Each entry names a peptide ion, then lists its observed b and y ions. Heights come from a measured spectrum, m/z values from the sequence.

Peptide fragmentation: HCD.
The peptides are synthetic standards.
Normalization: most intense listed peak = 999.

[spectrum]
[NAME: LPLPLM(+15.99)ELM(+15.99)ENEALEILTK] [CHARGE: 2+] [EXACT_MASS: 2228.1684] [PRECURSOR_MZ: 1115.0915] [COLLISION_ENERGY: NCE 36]
#MZ;I;label
147.113;220;y1
211.144;999;b2
248.160;549;y2
324.228;230;b3
361.245;410;y3
421.281;150;b4
474.329;280;y4
534.365;70;b5
603.371;160;y5
681.400;60;b6
716.455;100;y6
787.492;120;y7
810.443;130;b7
916.535;50;y8
923.527;200;b8
1030.578;130;y9
1070.562;170;b9
1159.620;100;y10
1199.605;120;b10
1306.656;60;y11
1313.648;20;b11
1419.740;20;y12
1513.728;20;b13
1548.783;20;y13

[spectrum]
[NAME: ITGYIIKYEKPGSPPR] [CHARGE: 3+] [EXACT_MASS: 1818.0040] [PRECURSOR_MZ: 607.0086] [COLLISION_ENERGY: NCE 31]
#MZ;I;label
175.119;80;y1
215.139;539;b2
272.160;70;b3
305.669;919;y6²⁺
369.224;230;y3
369.716;100;y7²⁺
434.238;10;y8²⁺
435.224;310;b4
456.257;90;y4
513.278;240;y5
515.769;130;y9²⁺
548.308;120;b5
579.817;320;y10²⁺
610.331;999;y6
636.359;300;y11²⁺
692.901;210;y12²⁺
738.426;160;y7
774.433;80;y13²⁺
802.943;629;y14²⁺
853.467;509;y15²⁺
867.468;150;y8
952.550;20;b8
1030.532;230;y9
1081.593;40;b9
1158.627;120;y10
1209.688;20;b10
1271.711;40;y11

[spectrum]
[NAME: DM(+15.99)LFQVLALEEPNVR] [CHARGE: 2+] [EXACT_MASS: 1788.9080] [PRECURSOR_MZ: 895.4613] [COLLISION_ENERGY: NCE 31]
#MZ;I;label
175.119;140;y1
263.070;989;b2
274.187;20;y2
376.154;769;b3
388.230;20;y3
485.283;739;y4
523.222;200;b4
614.326;420;y5
651.281;120;b5
743.368;440;y6
750.349;150;b6
856.452;559;y7
863.433;50;b7
927.489;819;y8
934.470;60;b8
1040.573;999;y9
1139.642;470;y10
1267.700;470;y11
1414.769;210;y12
1527.853;60;y13

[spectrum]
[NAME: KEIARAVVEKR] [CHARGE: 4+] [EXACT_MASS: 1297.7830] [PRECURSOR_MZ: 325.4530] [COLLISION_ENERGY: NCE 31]
#MZ;I;label
152.111;20;y2²⁺
175.119;999;y1
216.632;20;y3²⁺
258.145;20;b2
266.166;110;y4²⁺
299.687;30;b5²⁺
303.214;989;y2
310.194;40;y8³⁺
335.206;90;b6²⁺
347.889;90;y9³⁺
351.219;20;y6²⁺
384.740;130;b7²⁺
429.269;90;y7²⁺
432.257;839;y3
464.788;909;y8²⁺
521.330;210;y9²⁺
531.325;519;y4
598.367;20;b5
630.393;50;y5
669.404;30;b6
701.430;60;y6
768.473;40;b7

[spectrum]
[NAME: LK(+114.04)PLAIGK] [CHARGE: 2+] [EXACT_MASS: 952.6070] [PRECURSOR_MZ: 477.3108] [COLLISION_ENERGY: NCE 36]
#MZ;I;label
147.113;200;y1
204.134;430;y2
299.700;30;y6²⁺
317.218;330;y3
356.229;90;b2
388.255;300;y4
420.769;60;y7²⁺
453.282;60;b3
501.340;130;y5
598.392;999;y6
637.403;110;b5
840.530;70;y7

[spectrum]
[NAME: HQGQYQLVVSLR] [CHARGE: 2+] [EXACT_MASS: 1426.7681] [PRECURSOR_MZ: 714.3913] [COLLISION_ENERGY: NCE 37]
#MZ;I;label
175.119;260;y1
266.125;420;b2
288.203;40;y2
323.146;40;b3
375.235;140;y3
451.205;60;b4
474.303;130;y4
573.372;150;y5
614.268;30;b5
686.456;160;y6
742.327;50;b6
814.515;200;y7
855.411;50;b7
954.479;40;b8
977.578;260;y8
1105.636;130;y9
1162.658;999;y10
1290.716;390;y11

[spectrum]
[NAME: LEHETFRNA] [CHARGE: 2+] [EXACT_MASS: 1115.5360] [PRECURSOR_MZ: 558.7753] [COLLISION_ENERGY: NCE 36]
#MZ;I;label
204.098;20;y2
243.134;40;b2
360.199;50;y3
380.193;160;b3
437.712;629;y7²⁺
457.230;10;b7²⁺
502.233;40;y8²⁺
507.267;150;y4
509.235;20;b4
514.251;10;b8²⁺
608.315;689;y5
610.283;10;b5
737.358;999;y6
874.417;400;y7
1003.459;80;y8

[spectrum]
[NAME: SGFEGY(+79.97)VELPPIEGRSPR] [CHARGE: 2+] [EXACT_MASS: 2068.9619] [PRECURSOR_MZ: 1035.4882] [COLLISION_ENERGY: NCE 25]
#MZ;I;label
272.172;100;y2
359.204;60;y3
504.783;80;y9²⁺
561.325;30;y10²⁺
572.326;140;y5
625.846;30;y11²⁺
675.380;80;y12²⁺
701.369;80;y6
721.223;40;b6
825.406;190;y14²⁺
911.506;40;y8
949.334;130;b8
963.461;110;y16²⁺
1008.559;999;y9
1062.418;649;b9
1121.643;100;y10
1159.471;40;b10
1498.650;30;b13

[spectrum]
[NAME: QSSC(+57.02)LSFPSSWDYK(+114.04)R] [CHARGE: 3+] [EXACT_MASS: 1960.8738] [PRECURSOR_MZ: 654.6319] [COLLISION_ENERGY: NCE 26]
#MZ;I;label
175.119;50;y1
216.098;50;b2
290.664;20;y3²⁺
303.130;60;b3
417.257;40;y2
441.217;80;y5²⁺
484.733;70;y6²⁺
576.245;40;b5
576.775;999;y8²⁺
580.320;160;y3
650.309;200;y9²⁺
663.277;60;b6
693.826;140;y10²⁺
695.347;350;y4
750.367;70;y11²⁺
810.345;110;b7
830.383;30;y12²⁺
873.899;40;y13²⁺
881.426;220;y5
968.458;230;y6
1055.490;260;y7
1152.543;410;y8

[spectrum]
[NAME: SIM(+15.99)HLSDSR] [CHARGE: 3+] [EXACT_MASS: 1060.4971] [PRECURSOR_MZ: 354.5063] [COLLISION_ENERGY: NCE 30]
#MZ;I;label
175.119;110;y1
201.123;50;b2
262.151;999;y2
348.159;20;b3
357.680;280;y6²⁺
377.178;90;y3
431.198;170;y7²⁺
464.210;360;y4
485.218;30;b4
487.740;10;y8²⁺
577.294;460;y5
714.353;140;y6

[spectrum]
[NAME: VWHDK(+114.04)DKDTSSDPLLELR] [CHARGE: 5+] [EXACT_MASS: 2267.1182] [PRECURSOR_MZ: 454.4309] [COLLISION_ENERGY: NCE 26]
#MZ;I;label
175.119;90;y1
265.668;90;y4²⁺
286.155;60;b2
288.203;290;y2
370.737;40;y6²⁺
417.246;619;y3
423.214;40;b3
442.874;20;b10³⁺
471.885;10;b11³⁺
510.227;290;b12³⁺
530.330;989;y4
538.241;20;b4
542.578;110;b13³⁺
569.767;20;b8²⁺
620.291;40;b9²⁺
643.414;20;y5
663.807;60;b10²⁺
707.323;90;b11²⁺
740.466;20;y6
764.837;999;b12²⁺
813.363;150;b13²⁺
869.905;40;b14²⁺

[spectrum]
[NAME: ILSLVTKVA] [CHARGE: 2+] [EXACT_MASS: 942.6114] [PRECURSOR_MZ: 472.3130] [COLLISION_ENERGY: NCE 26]
#MZ;I;label
189.123;50;y2
227.175;490;b2
314.207;130;b3
317.218;90;y3
359.229;20;y7²⁺
378.255;20;b7²⁺
415.771;10;y8²⁺
418.266;180;y4
427.789;20;b8²⁺
517.334;220;y5
526.360;40;b5
627.408;30;b6
630.419;120;y6
717.451;999;y7
755.503;40;b7
830.535;160;y8
854.571;30;b8

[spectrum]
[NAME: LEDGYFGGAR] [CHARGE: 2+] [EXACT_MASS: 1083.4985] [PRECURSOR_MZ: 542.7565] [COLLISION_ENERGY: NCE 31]
#MZ;I;label
175.119;40;y1
243.134;290;b2
303.178;30;y3
358.161;60;b3
360.199;200;y4
415.182;20;b4
507.267;360;y5
670.331;100;y6
727.352;390;y7
842.379;999;y8
971.422;250;y9